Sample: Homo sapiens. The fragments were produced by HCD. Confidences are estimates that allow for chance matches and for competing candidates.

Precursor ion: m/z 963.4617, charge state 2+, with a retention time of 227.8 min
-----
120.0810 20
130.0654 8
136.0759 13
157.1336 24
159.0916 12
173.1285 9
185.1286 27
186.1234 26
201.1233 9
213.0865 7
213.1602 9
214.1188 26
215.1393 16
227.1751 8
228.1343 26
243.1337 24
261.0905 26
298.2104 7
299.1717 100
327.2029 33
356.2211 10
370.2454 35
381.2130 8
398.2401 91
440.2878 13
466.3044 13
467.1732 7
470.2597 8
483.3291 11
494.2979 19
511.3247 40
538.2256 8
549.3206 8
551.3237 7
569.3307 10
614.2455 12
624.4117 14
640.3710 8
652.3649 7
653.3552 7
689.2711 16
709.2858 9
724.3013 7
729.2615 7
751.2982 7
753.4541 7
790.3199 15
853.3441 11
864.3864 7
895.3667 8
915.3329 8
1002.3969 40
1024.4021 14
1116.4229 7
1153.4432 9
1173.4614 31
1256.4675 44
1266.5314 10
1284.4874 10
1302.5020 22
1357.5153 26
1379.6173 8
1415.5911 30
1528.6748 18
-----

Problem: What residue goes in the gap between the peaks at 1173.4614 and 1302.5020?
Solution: The difference is 129.0406, which corresponds to glutamate (E), residue mass 129.0426.

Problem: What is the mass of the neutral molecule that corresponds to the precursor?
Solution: Result 1924.909 Da; calc: (m/z − 1.00728) × 2.

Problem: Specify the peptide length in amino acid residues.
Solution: The peptide is 17 residues long.

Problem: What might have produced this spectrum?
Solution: AINVLLEGNPDTHSWEM
Chance of being right: 99%
Alternative assignments: none close

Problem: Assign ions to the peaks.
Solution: 157.1336 is a2, 159.0916 is W immonium, 185.1286 is b2, 186.1234 is NV-CO internal, 213.0865 is PD internal, 213.1602 is VL internal, 214.1188 is NV internal, 215.1393 is LE-CO internal, 227.1751 is LL internal, 228.1343 is IN internal, 243.1337 is LE internal, 261.0905 is y2-H2O, 299.1717 is b3, 327.2029 is INV internal, 356.2211 is LLE internal, 370.2454 is a4, 381.2130 is b4-NH3, 398.2401 is b4, 440.2878 is INVL internal, 483.3291 is a5, 494.2979 is b5-NH3, 511.3247 is b5, 538.2256 is PDTHS internal, 624.4117 is b6, 689.2711 is y5, 724.3013 is PDTHSW internal, 753.4541 is b7, 790.3199 is y6, 1002.3969 is y8, 1173.4614 is y10, 1284.4874 is y11-H2O, 1302.5020 is y11, 1415.5911 is y12, 1528.6748 is y13

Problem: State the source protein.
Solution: Ubiquitin-associated protein 2-like (UBAP2L, Q14157), residues 82 to 98.